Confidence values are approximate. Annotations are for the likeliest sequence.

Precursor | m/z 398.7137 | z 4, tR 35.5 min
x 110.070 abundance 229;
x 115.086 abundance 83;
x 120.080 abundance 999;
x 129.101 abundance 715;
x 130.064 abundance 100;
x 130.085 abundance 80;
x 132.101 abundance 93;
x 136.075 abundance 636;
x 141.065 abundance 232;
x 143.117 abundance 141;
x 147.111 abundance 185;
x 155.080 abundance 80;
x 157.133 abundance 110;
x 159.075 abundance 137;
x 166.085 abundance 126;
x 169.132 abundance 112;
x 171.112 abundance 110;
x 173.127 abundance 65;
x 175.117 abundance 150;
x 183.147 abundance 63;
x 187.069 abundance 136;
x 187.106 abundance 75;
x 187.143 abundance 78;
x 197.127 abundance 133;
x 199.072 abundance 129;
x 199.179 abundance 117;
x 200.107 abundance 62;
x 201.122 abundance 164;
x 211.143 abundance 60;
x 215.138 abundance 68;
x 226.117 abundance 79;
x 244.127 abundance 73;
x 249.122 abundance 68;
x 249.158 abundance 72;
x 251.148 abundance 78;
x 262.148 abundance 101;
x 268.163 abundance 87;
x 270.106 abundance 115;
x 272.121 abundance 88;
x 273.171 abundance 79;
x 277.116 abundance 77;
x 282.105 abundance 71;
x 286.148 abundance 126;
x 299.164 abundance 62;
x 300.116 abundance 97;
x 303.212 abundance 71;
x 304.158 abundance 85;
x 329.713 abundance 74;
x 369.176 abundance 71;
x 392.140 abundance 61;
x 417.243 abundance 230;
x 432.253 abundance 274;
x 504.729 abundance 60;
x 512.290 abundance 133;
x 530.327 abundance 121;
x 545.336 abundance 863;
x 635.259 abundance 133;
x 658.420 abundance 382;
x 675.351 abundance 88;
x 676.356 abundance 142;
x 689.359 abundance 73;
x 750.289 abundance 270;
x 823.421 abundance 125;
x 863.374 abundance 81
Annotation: immonium F 120.08; y1-H2O 129.10; y1-NH3 130.09; y1 147.11; a2 159.08; b2 187.07; y4 2+ 273.17; y2 303.21; y5 2+ 329.71; internal-FED 392.14; y3 432.25; y4 545.34; y5 658.42
Matches:
1) ADDKFEDLILERK [0.99]
Modified residues: none
Chemical formula: C70H114N18O24
Mass error: +0.2 ppm
Bonds covered: 6 of 12
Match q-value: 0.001

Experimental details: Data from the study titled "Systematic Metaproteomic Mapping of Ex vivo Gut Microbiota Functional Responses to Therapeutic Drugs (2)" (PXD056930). Ex vivo fecal microbiota cultured with drugs; proteins trypsin-digested; label-free nanoLC-MS/MS on C18 tip column, 1 h gradient, Orbitrap Exploris 480, DDA top-15 HCD. Sample details: organism: human gut metagenome; material: feces (ex vivo cultured gut microbiota). Protein cleavage by trypsin. The mass spectrometer used was Orbitrap Exploris 480, with HCD as the fragmentation method.